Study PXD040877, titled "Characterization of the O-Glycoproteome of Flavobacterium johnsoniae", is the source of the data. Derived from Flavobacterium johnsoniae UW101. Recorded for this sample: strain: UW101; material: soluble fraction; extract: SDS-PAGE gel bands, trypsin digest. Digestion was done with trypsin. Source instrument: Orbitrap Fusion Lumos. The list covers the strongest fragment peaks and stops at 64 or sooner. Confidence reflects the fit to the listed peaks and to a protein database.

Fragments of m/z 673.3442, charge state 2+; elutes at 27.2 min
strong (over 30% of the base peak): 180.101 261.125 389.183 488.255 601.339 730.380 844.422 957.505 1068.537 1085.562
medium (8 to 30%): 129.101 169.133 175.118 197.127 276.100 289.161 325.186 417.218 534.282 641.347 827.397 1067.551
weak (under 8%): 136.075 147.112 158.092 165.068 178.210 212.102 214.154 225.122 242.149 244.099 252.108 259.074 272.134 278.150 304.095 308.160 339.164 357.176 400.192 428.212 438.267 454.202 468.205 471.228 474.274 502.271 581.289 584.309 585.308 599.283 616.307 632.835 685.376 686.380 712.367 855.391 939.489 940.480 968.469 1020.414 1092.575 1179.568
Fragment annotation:
* 175.12 = y1 +R
* 289.16 = y2 +N
* 417.22 = y3 +Q
* 488.26 = y4 +A
* 601.34 = y5 +I
* 730.38 = y6 +E
* 844.42 = y7 +N
* 957.51 = y8 +L
* 1085.56 = y9 +Q
* 261.13 = b2 +LM[+15.9949]
* 389.18 = b3 +Q
* 502.27 = b4 +L
* 616.31 = b5 +N
* 158.09 = y1-NH3
* 272.13 = y2-NH3
* 400.19 = y3-NH3
* 471.23 = y4-NH3
* 584.31 = y5-NH3
* 712.37 = y6-H2O
* 827.40 = y7-NH3
* 939.49 = y8-H2O
* 940.48 = y8-NH3
* 1067.55 = y9-H2O
* 1068.54 = y9-NH3
* 534.28 = y9-H2O++
* 197.13 = b2-CH4SO
* 325.19 = b3-CH4SO
* 438.27 = b4-CH4SO
* 599.28 = b5-NH3
* 474.27 = a4
* 641.35 = parent-CH4SO++
* 214.15 = internal QL-CO
* 242.15 = internal QL
* 276.10 = internal M[+15.9949]Q
* 339.16 = internal LNE-H2O
* 357.18 = internal LNE
* 428.21 = internal NEIA
Peptide candidates:
#1 LM[+15.9949]QLNEIAQNR (0.99)
Modifications: oxidation on M2
Monoisotopic mass: 1344.6820 Da
Error: -6.0 ppm
Matched intensity: 77%
Cleavages seen: 9 of 10
Residues the ladder does not order: L1-M2